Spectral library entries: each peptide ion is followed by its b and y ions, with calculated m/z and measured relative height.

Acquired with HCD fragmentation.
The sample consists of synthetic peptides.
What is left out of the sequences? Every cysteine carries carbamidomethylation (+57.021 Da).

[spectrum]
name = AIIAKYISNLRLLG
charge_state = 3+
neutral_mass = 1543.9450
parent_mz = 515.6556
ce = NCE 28
mz        Relative  label
-----------------------------
185.13    246       b2
189.12    16        y2
298.21    35        b3
302.21    3         y3
369.25    7         b4
386.74    5         y7++
458.31    40        y4
497.34    7         b5
571.39    45        y5
588.86    178       y10++
622.38    18        b11++
624.38    318       y11++
660.41    31        b6
678.92    53        b12++
680.92    1000      y12++
685.44    68        y6
735.46    12        b13++
737.46    25        y13++
772.47    157       y7
860.52    11        b8
885.55    98        y8
974.57    7         b9
1048.61   122       y9
1176.71   14        y10

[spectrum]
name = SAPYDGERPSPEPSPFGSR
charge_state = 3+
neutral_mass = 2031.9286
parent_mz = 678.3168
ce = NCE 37
mz        Relative  label
-----------------------------
159.08    131       b2
175.12    269       y1
256.13    71        b3
282.15    122       y5++
466.24    47        y4
563.29    290       y5
650.33    92        y6
657.33    114       y12++
747.38    623       y7
750.37    1000      y14++
807.88    663       y15++
889.41    842       y16++
937.94    448       y17++
973.46    128       y18++
973.47    128       y9
1157.56   261       y11

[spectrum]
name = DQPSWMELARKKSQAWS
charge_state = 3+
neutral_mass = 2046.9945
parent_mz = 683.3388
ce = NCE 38
mz        Relative  label
-----------------------------
106.05    152       y1
244.09    1000      b2
292.13    212       y2
363.17    38        y3
652.36    117       y11++
706.35    74        y6
717.88    160       y12++
735.88    55        b12++
810.92    274       y13++
834.45    65        y7
854.44    305       y14++
902.96    601       y15++
990.55    80        y8
1061.59   93        y9
1174.67   155       y10
1303.71   139       y11
1434.75   84        y12

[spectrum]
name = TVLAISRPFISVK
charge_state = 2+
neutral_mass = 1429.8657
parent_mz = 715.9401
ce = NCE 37
mz        Relative  label
-----------------------------
147.11    533       y1
201.12    1000      b2
246.18    162       y2
314.21    338       b3
333.21    176       y3
385.24    169       b4
446.30    30        y4
559.34    40        y10++
593.35    23        b11++
593.37    23        y5
615.88    133       y11++
665.42    34        y12++
690.42    116       y6
741.46    79        b7
846.52    53        y7
933.55    313       y8
985.58    171       b9
1046.64   315       y9
1098.67   51        b10
1117.67   542       y10
1185.70   157       b11
1230.76   615       y11
1284.77   40        b12

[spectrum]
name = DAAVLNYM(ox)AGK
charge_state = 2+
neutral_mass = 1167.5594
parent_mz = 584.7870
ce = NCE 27
mz        Relative  label
-----------------------------
147.11    46        y1
187.07    433       b2
204.13    54        y2
258.11    948       b3
275.17    55        y3
357.18    357       b4
406.70    50        y7++
422.21    42        y4
456.24    54        y8++
470.26    58        b5
491.75    67        y9++
527.27    18        y10++
699.31    415       y6
812.40    1000      y7
911.47    336       y8
965.44    22        b9
982.50    125       y9